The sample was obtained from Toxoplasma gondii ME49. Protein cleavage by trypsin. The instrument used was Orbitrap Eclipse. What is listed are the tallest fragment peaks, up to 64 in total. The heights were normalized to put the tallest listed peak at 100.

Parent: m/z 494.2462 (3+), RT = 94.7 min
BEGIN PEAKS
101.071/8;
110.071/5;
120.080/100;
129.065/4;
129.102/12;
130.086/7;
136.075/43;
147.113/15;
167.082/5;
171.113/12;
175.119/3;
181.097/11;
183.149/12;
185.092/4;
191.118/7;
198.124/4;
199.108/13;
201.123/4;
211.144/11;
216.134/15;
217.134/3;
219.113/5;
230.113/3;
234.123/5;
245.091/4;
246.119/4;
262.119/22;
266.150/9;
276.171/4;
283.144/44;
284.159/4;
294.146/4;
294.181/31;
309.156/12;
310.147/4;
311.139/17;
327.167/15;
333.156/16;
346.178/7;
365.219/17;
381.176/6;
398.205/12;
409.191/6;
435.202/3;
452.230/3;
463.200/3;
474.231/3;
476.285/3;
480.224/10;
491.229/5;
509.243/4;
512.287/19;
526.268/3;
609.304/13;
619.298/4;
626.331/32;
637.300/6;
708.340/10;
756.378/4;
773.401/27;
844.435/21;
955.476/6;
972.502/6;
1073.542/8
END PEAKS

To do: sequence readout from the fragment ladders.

The 3+ precursor ion, m/z 494.2462, has neutral mass 1479.717 Da.

y ladder (C-terminus first), start = water + proton (19.018):
y1 147.113: +128.095 = K
y2 294.181: +147.068 = F
y3 365.219: +71.038 = A
y4 512.287: +147.068 = F
y5 626.331: +114.044 = N
y6 773.401: +147.070 = F
y7 844.435: +71.034 = A
y8 972.502: +128.067 = Q
y9 1073.542: +101.040 = T
Between the last y ion and the whole peptide (MH+): 407.18 = an open gap

In the b series, reading runs from the N-terminus and begins at a proton (1.007):
b2 311.139: +310.132 = a gap (could be F + Y, in either order)
b4 509.243: +198.104 = a gap (could be P + T, in either order)
b5 637.300: +128.057 = Q
b6 708.340: +71.040 = A

From b 311.139, y 1073.542 and the neutral mass: 97.05 = P

Putting the steps together: [310.132 Da]PTQAFNFAFK. This is not a full sequence.

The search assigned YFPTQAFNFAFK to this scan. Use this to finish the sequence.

310.132 Da is YF, whose residues add up to 310.132.
Whole peptide: calculated 1479.719 Da, measured 1479.717.

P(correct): 99%
Interpreted peaks: y1 147.11; y2 294.18; y3 365.22; y4 512.29; y5 626.33; y6 773.40; y7 844.44; y8 972.50; y9 1073.54; b2 311.14; b4 509.24; b5 637.30; b6 708.34; y1-18 129.10; y1-17 130.09; y2-18 276.17; y5-17 609.30; y6-17 756.38; y8-17 955.48; b4-18 491.23; a2 283.14; int PT-28 171.11; int PT-18 181.10; int AF-28 191.12; int PT 199.11; int AF 219.11; int TQ 230.11; int FN-28 234.12; int FN 262.12; int PTQ-18 309.16; int PTQ 327.17; int AFN 333.16; int FPT 346.18; int PTQA 398.21; int FNF 409.19; int AFNF 480.22; imm. Q 101.07; imm. F 120.08; imm. Y 136.08